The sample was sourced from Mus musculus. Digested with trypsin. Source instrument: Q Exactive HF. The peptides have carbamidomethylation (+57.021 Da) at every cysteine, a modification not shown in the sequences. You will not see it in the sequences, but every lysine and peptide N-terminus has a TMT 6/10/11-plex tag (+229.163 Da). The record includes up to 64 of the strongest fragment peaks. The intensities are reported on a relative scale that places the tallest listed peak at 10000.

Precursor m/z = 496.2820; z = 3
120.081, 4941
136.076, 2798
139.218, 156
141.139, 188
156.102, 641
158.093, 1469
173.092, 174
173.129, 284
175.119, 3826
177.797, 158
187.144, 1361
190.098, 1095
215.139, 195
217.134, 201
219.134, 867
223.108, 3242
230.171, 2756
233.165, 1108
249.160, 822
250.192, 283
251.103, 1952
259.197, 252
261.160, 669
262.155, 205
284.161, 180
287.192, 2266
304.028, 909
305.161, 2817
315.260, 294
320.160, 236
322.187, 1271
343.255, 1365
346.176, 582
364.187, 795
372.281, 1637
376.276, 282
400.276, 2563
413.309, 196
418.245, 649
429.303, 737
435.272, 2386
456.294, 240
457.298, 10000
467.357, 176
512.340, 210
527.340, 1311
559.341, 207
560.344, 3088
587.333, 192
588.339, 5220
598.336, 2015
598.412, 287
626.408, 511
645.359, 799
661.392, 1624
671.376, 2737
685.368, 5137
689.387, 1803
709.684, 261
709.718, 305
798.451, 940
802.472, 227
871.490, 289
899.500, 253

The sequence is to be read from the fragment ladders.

The precursor ion (m/z 496.2820, charge 3+) has a neutral mass of 1485.824 Da.

Reading from the C-terminal end, the y series starts at water plus a proton (19.018):
y1 175.119: +156.101 = R
y2 322.187: +147.068 = F
y3 435.272: +113.085 = L/I
y4 598.336: +163.064 = Y
y5 685.368: +87.032 = S
y6 798.451: +113.083 = L/I
y7 899.500: +101.049 = T
Taking the last y ion from MH+ leaves 587.33 = a gap of unknown composition

We read the b series from the N-terminus, starting from a proton (1.007):
b1 287.192: +286.185 = G with the terminal +229.16
b2 400.276: +113.084 = L/I
b3 457.298: +57.022 = G
b4 588.339: +131.041 = M
b5 689.387: +101.048 = T
b6 802.472: +113.085 = L/I

The peptide assignment is GLGMTLSYLFR, for which the calculated mass is 1485.822 Da. The ladders do not distinguish L from I.

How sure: 0.99
Explained peaks: imm F (120.081), imm Y (136.076), y1-NH3+ (158.093), y1+ (175.119), TL-CO internal (187.144), TL internal (215.139), SY-CO internal (223.108), whole tag (230.171), LF-CO internal (233.165), SY internal (251.103), a1+ (259.197), LF internal (261.160), b1+ (287.192), y2-NH3+ (305.161), y2+ (322.187), LSY-H2O internal (346.176), LSY internal (364.187), a2+ (372.281), b2+ (400.276), y3-NH3+ (418.245), a3+ (429.303), y3+ (435.272), b3+ (457.298), a4+ (560.344), b4+ (588.339), y4+ (598.336), a5+ (661.392), b5-H2O+ (671.376), y5+ (685.368), b5+ (689.387), y6+ (798.451), b6+ (802.472), b7-H2O+ (871.490), y7+ (899.500)